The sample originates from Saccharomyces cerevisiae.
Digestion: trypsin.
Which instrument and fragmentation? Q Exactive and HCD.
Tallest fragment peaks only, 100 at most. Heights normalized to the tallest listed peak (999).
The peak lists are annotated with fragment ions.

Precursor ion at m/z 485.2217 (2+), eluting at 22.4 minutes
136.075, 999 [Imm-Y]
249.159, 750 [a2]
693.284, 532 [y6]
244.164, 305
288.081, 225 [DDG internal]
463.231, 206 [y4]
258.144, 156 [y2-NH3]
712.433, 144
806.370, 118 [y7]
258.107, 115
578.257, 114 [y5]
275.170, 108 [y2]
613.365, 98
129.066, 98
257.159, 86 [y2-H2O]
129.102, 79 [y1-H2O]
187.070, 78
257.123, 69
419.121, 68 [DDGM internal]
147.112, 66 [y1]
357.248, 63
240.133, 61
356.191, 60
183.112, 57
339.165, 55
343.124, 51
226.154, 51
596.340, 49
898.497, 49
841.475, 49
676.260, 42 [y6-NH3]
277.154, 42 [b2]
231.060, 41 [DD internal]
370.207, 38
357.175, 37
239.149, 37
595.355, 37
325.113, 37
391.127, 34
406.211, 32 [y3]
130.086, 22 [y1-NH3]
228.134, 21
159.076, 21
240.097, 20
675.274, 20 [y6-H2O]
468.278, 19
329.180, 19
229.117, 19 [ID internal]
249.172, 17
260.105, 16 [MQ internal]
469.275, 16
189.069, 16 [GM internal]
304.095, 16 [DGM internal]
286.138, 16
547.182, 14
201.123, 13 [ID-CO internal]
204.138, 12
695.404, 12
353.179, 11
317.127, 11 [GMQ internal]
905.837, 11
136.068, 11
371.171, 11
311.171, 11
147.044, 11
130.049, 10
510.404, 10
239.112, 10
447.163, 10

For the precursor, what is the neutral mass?
968.429 Da; that is (m/z − 1.00728) times 2.

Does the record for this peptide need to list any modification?
Modifications to report: none.

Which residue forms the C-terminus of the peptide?
Lysine, i.e. K.

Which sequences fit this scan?
YIDDGMQK, 0.99
Looks chimeric with: AGEVQQLPK [z=2] - b2 129.066, y2 244.164, b3 258.107, b4 357.175, y3 357.248, y5 613.365, y6 712.433, y7 841.475, y8 898.497